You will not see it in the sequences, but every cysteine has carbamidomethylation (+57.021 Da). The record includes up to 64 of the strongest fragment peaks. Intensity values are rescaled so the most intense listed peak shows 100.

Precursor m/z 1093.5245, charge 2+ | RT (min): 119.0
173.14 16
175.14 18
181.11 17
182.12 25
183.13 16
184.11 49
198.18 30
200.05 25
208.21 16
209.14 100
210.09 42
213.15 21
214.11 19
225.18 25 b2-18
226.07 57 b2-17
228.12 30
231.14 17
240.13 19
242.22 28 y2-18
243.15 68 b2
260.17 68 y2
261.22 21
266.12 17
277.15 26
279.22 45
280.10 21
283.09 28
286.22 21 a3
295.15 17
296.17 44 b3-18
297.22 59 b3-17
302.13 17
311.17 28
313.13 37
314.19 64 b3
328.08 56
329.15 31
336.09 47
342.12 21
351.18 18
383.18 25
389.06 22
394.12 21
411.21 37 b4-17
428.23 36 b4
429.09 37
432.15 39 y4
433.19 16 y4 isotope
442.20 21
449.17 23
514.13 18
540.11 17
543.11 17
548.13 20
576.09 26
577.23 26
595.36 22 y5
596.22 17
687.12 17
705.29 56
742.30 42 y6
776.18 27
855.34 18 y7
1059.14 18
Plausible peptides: {"NKANPDDTFEAQLFYGDLK": 0.90}
Mods: none; Elemental formula: C98H144N24O33; Explained intensity: 33%; Bonds covered: 8 of 18; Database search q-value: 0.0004; Species: Escherichia coli; Observed mass: 2185.034 Da

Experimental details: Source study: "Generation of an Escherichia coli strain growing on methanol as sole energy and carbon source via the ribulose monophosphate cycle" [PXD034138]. Material from Escherichia coli was analysed. Experimental condition: material: cells. Digested with trypsin. The experiment used Orbitrap Fusion Lumos as its mass spectrometer. Fragment m/z values are accurate only to about 0.5.